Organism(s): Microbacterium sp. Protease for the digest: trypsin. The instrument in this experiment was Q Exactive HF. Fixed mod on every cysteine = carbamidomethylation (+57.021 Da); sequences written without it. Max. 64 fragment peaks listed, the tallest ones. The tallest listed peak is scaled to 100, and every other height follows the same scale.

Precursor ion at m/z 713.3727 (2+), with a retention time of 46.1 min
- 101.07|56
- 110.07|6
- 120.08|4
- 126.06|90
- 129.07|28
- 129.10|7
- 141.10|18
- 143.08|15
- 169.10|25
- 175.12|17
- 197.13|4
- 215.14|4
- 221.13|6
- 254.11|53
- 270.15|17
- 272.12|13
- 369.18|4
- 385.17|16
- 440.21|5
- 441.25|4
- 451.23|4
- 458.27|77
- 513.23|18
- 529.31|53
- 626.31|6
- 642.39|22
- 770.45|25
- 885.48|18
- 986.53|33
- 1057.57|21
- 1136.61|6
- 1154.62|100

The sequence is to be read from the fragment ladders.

With a charge of 2+, the precursor at m/z 713.3727 amounts to 1424.731 Da as a neutral molecule.

y series from the C-terminal end, starting value H2O + H+ (19.018):
y1 175.12: +156.10 = R
y? 458.27: +283.15 = a gap consistent with P + W
y? 529.31: +71.04 = A
y? 642.39: +113.08 = L/I
y? 770.45: +128.06 = Q
y? 885.48: +115.03 = D
y? 986.53: +101.05 = T
y? 1057.57: +71.04 = A
y? 1154.62: +97.05 = P
From the last y ion up to MH+: 271.12 = a gap consistent with D + R

In the b series, reading runs from the N-terminus and begins at a proton (1.007):
b2 272.12: +271.11 = a gap consistent with D + R
b3 369.18: +97.06 = P
b4 440.21: +71.03 = A

Sequence with mass gaps: [271.11]PATDQLA[283.15]R. Each L may be isoleucine.

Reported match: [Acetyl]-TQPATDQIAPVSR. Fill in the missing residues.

271.11 Da is [Acetyl]-TQ, whose residues add up to 271.117.
283.15 Da is PVS, whose residues add up to 283.153.
Total: 1424.726 Da calculated, 1424.731 Da from the precursor.

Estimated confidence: 0.99
Fragment annotation:
  175.12 y1
  458.27 y4
  529.31 y5
  642.39 y6
  770.45 y7
  885.48 y8
  986.53 y9
  1057.57 y10
  1154.62 y11
  272.12 b2
  369.18 b3
  440.21 b4
  441.25 y4-NH3
  1136.61 y11-H2O
  254.11 b2-H2O
  141.10 PA-CO internal
  169.10 PA internal
  197.13 PV internal
  270.15 PAT internal
  385.17 PATD internal
  513.23 PATDQ internal
  626.31 PATDQI internal
  101.07 immonium Q